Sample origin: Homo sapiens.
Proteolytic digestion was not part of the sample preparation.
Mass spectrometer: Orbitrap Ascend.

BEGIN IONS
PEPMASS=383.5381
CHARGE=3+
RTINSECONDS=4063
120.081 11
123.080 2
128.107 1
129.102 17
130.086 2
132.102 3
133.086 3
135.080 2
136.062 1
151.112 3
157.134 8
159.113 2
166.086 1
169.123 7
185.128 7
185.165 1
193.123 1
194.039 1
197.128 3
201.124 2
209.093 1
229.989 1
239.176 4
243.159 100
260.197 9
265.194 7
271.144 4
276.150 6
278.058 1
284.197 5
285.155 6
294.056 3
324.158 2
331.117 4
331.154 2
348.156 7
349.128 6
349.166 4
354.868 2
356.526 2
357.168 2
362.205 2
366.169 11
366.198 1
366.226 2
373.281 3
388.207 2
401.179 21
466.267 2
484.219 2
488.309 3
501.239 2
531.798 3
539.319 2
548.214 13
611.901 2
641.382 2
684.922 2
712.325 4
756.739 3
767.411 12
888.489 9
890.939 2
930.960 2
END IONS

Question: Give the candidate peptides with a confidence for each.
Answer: REDM[+15.9949]IDIKL
How sure: secure, 98%

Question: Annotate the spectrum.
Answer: 132.102 is y1; 260.197 is y2; 331.154 is b5 2+; 362.205 is prec-CH4SO 3+; 373.281 is y3; 401.179 is b3; 484.219 is b4-CH4SO; 488.309 is y4; 548.214 is b4; 712.325 is b6-CH4SO

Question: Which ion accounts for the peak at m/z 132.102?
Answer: The ion y1 gives the peak at m/z 132.102; it corresponds to the last residue (L), charge 1+.